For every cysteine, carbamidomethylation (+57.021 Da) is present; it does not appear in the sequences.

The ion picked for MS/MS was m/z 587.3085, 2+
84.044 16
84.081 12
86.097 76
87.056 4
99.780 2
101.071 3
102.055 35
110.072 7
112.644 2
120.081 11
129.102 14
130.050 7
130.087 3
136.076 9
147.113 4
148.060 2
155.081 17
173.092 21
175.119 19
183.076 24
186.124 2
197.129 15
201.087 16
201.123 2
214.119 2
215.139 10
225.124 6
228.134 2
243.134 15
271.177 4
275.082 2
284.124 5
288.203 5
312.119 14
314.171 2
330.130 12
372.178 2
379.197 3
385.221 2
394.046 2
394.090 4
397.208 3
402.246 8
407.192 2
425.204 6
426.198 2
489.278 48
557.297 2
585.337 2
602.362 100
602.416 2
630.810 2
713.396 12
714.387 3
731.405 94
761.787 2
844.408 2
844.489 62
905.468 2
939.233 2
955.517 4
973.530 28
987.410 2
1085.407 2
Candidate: EAELELSNLR 0.99
Chemical formula: C49H84N14O19 | Calculated mass: 1172.6037 Da | Error: -1.1 ppm | Share of listed intensity explained: 81% | Bonds covered: 8 of 9 | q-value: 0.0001
Ion assignments:
84.044 16 Imm-E-H2O
84.081 12 unknown
86.097 76 Imm-L/I
87.056 4 Imm-N
99.780 2 unknown
101.071 3 unknown
102.055 35 a1
110.072 7 unknown
112.644 2 unknown
120.081 11 unknown
129.102 14 unknown
130.050 7 unknown
130.087 3 unknown
136.076 9 unknown
147.113 4 unknown
148.060 2 unknown
155.081 17 unknown
173.092 21 a2
175.119 19 y1
183.076 24 b2-H2O
186.124 2 unknown
197.129 15 unknown
201.087 16 b2
201.123 2 int(LS)
214.119 2 unknown
215.139 10 int(EL-CO)
225.124 6 int(EL-H2O)
228.134 2 int(NL)
243.134 15 int(EL)
271.177 4 y2-NH3
275.082 2 unknown
284.124 5 unknown
288.203 5 y2
312.119 14 b3-H2O
314.171 2 int(AEL)
330.130 12 b3
372.178 2 int(ELE)
379.197 3 unknown
385.221 2 y3-NH3
394.046 2 unknown
394.090 4 unknown
397.208 3 unknown
402.246 8 y3
407.192 2 unknown
425.204 6 b4-H2O
426.198 2 unknown
489.278 48 y4
557.297 2 unknown
585.337 2 y5-NH3
602.362 100 y5
602.416 2 unknown
630.810 2 unknown
713.396 12 y6-H2O
714.387 3 unknown
731.405 94 y6
761.787 2 unknown
844.408 2 unknown
844.489 62 y7
905.468 2 unknown
939.233 2 unknown
955.517 4 y8-H2O
973.530 28 y8
987.410 2 unknown
1085.407 2 unknown

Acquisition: The sample material stems from Schistosoma mansoni. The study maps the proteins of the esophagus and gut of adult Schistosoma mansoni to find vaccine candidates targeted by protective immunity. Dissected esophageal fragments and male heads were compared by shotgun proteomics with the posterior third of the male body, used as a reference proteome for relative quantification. Sample details: material: esophageal fragment; time: adult, 45 days after mouse infection. Protease for the digest: trypsin.